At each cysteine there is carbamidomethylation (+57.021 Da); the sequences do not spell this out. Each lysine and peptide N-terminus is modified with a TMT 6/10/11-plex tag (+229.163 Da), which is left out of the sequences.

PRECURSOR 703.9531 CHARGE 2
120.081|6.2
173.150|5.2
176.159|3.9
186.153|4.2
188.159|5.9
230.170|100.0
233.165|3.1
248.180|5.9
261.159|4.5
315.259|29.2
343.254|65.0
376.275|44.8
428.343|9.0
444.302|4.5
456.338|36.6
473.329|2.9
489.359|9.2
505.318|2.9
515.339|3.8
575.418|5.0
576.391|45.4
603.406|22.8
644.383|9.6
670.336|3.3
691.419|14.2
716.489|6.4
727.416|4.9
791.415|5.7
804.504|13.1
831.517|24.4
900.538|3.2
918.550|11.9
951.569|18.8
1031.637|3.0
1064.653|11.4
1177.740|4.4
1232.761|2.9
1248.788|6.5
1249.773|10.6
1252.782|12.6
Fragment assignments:
376.275: y1+
489.359: y2+
576.391: y3+
691.419: y4+
804.504: y5+
951.569: y6+
1064.653: y7+
343.254: b1+
456.338: b2+
603.406: b3+
716.489: b4+
831.517: b5+
918.550: b6+
1031.637: b7+
900.538: b6-H2O+
315.259: a1+
428.343: a2+
233.165: int IF-CO
261.159: int IF
120.081: F immonium
230.170: tag ion
Suggested sequence: LIFLDSIK, probability 99%
Modifications: only the fixed ones; Formula: C62[13C]8H117N11[15N]2O16; Calculated mass: 1405.8950 Da; Error: -2.4 ppm; Share of listed intensity explained: 82%; Cleavages seen: 7 of 7; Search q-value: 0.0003; From protein: A-kinase anchor protein 9 (AKAP9, Q99996); Organism: Homo sapiens; Measured neutral mass: 1405.892 Da; Residues whose order the peaks leave open: none

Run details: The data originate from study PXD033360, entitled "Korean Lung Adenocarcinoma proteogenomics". This one is from Homo sapiens. Conditions of this sample: material: lung tissue; clinical group: never-smoker lung adenocarcinoma without EGFR or ALK alteration; extract: tryptic peptides, high-pH reversed-phase fraction, global proteome; fraction: 5. Proteins were subjected to digestion with trypsin. Mass spectrometer Q Exactive, fragmentation HCD.